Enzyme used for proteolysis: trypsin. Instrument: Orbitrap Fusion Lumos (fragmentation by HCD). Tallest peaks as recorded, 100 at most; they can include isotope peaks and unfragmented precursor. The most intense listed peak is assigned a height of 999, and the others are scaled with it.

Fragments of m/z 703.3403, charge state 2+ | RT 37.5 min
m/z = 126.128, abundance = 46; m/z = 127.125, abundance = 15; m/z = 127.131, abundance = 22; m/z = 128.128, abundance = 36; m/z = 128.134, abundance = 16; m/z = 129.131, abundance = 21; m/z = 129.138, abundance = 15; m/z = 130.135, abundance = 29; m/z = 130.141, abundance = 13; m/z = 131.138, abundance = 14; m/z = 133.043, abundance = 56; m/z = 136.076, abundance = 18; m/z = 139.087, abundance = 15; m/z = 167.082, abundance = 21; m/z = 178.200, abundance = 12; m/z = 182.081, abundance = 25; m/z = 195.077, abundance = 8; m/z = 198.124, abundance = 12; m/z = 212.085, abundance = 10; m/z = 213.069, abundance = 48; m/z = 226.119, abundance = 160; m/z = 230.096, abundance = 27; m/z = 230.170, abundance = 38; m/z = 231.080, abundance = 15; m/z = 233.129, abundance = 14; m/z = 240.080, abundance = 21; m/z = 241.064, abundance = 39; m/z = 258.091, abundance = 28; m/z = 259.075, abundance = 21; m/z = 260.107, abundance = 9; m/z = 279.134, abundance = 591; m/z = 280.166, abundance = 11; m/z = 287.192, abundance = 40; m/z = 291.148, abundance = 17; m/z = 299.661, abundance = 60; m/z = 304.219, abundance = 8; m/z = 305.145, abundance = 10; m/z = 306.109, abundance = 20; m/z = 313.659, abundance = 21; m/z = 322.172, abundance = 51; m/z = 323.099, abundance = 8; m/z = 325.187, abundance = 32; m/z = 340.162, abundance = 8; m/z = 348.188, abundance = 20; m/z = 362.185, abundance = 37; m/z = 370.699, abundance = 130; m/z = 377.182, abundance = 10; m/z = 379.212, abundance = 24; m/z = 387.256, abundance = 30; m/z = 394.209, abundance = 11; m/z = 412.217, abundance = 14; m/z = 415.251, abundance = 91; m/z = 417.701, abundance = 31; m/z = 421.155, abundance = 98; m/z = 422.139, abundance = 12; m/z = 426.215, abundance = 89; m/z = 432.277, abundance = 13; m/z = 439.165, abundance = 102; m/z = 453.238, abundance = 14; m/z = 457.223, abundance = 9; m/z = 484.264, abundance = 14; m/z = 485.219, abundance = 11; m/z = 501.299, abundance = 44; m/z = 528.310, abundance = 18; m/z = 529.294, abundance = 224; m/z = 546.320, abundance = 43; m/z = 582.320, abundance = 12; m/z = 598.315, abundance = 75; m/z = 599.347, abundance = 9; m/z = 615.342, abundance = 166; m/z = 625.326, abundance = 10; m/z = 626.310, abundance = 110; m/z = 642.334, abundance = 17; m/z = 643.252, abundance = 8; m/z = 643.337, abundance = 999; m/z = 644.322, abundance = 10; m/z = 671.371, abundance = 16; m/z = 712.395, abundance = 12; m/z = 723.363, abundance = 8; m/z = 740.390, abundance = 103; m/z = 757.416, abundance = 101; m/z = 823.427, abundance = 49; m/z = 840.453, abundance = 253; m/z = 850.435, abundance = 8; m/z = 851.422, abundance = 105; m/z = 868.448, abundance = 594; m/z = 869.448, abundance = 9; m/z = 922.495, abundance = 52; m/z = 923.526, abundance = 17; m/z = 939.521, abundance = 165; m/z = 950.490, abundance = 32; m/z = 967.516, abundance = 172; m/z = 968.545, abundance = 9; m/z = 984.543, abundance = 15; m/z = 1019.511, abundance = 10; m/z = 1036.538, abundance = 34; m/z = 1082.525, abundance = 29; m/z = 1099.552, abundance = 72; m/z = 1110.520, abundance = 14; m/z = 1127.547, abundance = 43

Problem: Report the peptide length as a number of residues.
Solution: 10 residues in total.

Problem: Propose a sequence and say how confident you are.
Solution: [+229.1629]-GQNNPQVC[+57.0215]PY
Reliability: 99%
Alternative assignments: none

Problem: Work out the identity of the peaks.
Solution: y1 +Y (182.081), y2 +P (279.134), y3 +C[+57.0215] (439.165), b1 +[+229.1629]-G (287.192), b2 +Q (415.251), b3 +N (529.294), b4 +N (643.337), b5 +P (740.390), b6 +Q (868.448), b7 +V (967.516), b8 +C[+57.0215] (1127.547), y3-H2O (421.155), b4-H2O (625.326), b4-NH3 (626.310), b5-NH3 (723.363), b6-H2O (850.435), b6-NH3 (851.422), b7-NH3 (950.490), b8-NH3 (1110.520), a2 (387.256), a3 (501.299), a4 (615.342), a5 (712.395), a6 (840.453), a7 (939.521), a8 (1099.552), int(PQ-CO) (198.124), int(PQ) (226.119), int(C[+57.0215]P-CO) (230.096), int(C[+57.0215]P) (258.091), int(VC[+57.0215]) (260.107), int(PQV) (325.187), int(NPQ) (340.162), int(PQVC[+57.0215]) (485.219), Imm-C(cam) (133.043), Imm-Y (136.076), intact tag (230.170), reporter ion (126.128), reporter ion (127.125), reporter ion (127.131), reporter ion (128.128), reporter ion (128.134), reporter ion (129.131), reporter ion (129.138), reporter ion (130.135), reporter ion (130.141), reporter ion (131.138), b6 M+1 (869.448)

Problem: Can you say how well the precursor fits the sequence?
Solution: Since the calculated m/z is 703.3402, the error works out to +0.1 ppm.

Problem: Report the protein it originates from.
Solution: Homogentisate 1,2-dioxygenase (Hgd, O09173), residues 28 to 37.

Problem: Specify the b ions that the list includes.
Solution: b1, b2, b3, b4, b5, b6, b7 and b8.